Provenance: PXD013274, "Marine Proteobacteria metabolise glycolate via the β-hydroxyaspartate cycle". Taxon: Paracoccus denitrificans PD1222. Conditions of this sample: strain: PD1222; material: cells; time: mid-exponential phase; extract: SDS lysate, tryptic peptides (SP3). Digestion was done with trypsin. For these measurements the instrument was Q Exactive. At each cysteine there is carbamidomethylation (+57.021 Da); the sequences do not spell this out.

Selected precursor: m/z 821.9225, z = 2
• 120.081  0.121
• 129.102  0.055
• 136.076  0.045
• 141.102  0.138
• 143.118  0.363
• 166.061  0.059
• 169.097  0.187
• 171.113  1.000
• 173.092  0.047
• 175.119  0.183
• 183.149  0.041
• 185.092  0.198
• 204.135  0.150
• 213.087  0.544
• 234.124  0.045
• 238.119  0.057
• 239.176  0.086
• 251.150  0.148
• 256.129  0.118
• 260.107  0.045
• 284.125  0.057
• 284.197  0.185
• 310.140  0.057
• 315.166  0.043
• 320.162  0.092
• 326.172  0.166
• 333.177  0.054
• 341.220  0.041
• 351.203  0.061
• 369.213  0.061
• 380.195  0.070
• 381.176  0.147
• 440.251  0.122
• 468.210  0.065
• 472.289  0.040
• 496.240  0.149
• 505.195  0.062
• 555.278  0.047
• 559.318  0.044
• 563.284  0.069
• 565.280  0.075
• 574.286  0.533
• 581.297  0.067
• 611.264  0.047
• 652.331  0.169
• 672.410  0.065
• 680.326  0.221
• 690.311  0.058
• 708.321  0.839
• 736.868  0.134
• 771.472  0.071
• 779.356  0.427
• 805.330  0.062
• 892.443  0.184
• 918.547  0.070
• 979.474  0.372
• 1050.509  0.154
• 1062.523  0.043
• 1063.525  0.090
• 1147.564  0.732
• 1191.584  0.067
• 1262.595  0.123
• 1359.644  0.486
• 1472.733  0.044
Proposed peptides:
* AVLPDPASLAPDYEGK	very high
Chemical formula: C74H115N17O25
Explained intensity: 82%
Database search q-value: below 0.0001
Source protein: Carboxynorspermidine dehydrogenase (Pden_2955, A1B695)
Precursor neutral mass: 1641.830 Da
Order taken from the database: A1-V2, G15-K16
Fragment matches: 129.102 = y1-18, 136.076 = imm(Y), 141.102 = int. PA-28, 143.118 = a2, 169.097 = int. PA, 171.113 = b2, 185.092 = int. PD-28, 204.135 = y2, 213.087 = int. PD, 238.119 = int. PAS-18, 256.129 = int. PAS, 284.125 = int. DPA, 284.197 = b3, 310.140 = int. PDP, 315.166 = y3-18, 326.172 = int. LPD, 333.177 = y3, 369.213 = int. PASL, 381.176 = int. PDPA, 440.251 = int. PASLA, 468.210 = int. PDPAS, 496.240 = y4, 505.195 = int. PDYE, 565.280 = y11-18^2, 574.286 = y11^2, 581.297 = int. PDPASL, 611.264 = y5, 680.326 = y13^2, 690.311 = y6-18, 708.321 = y6, 736.868 = y14^2, 779.356 = y7, 892.443 = y8, 979.474 = y9, 1050.509 = y10, 1147.564 = y11, 1262.595 = y12, 1359.644 = y13, 1472.733 = y14